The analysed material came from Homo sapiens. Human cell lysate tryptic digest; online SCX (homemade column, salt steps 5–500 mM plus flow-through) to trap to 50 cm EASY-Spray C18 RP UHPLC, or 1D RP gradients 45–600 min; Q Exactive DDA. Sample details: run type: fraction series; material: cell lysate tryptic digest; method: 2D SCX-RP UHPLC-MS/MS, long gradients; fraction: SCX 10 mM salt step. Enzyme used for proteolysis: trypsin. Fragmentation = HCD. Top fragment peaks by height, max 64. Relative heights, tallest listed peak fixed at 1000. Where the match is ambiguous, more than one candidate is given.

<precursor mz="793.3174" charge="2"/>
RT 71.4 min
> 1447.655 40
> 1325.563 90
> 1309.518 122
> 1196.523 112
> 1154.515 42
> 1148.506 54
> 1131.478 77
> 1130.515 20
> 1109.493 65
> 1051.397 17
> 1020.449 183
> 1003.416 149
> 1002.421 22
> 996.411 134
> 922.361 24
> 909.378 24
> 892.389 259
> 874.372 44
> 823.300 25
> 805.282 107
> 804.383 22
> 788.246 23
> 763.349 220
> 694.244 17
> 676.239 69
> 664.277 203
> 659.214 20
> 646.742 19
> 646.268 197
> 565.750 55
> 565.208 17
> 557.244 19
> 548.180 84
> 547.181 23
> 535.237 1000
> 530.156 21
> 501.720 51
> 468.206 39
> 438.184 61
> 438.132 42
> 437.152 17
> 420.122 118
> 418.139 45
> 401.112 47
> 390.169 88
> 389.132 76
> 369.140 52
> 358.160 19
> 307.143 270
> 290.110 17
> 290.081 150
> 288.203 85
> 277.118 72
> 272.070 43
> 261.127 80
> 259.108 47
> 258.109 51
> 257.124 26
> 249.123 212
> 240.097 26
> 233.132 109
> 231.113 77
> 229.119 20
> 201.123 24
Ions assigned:
y4: 535.237
y2: 307.143
y7: 892.389
y6: 763.349
a2: 249.123
y5: 664.277
y5-H2O: 646.268
y8: 1020.449
int. C[Carbamidomethyl]Q[Deamidated]: 290.081
y8-NH3: 1003.416
y10: 1309.518
b6-H2O: 805.282
b4-H2O: 548.180
y9-H2O: 1131.478
int. PMC[Carbamidomethyl]: 389.132
b2: 277.118
b5-H2O: 676.239
y3: 438.184
int. Q[Deamidated]Q: 258.109
y8-H2O++: 501.720
b2-H2O: 259.108
int. C[Carbamidomethyl]Q[Deamidated]Q: 418.139
y7-H2O: 874.372
b6: 823.300
b7: 922.361
int. EV-CO: 201.123
int. C[Carbamidomethyl]Q[Deamidated]QE: 547.181
int. EV: 229.119
int. EVE: 358.160
b3: 437.152
int. FC[Carbamidomethyl]Q[Deamidated]Q: 565.208
b8: 1051.397
b5: 694.244
Proposed sequence: EFC[Carbamidomethyl]Q[Deamidated]QEVEPMC[Carbamidomethyl]K
Confidence: secure, 98%
Modified residues: carbamidomethylation on C3, deamidation on Q4 and carbamidomethylation on C11
Chemical formula: C65H100N16O24S3
Calculated mass: 1584.6259 Da
Share of listed intensity explained: 71%
Cleavages seen: 9 of 11
From protein: Ubiquitin thioesterase OTUB1 (OTUB1, Q96FW1)
Protein positions: 202-213
Protein's organism: Homo sapiens
Neutral mass: 1584.620 Da
Order not fixed by the main ion series: E1-F2, C11-K12
Another precursor seems to contribute: M[Oxidation]LESLSC[Carbamidomethyl]EC[Carbamidomethyl]EAIK/2 at m/z 793.35, with b2 261.127, b3 390.169, y7 909.378, y8 996.411, y9 1109.493, y10 1196.523, y11 1325.563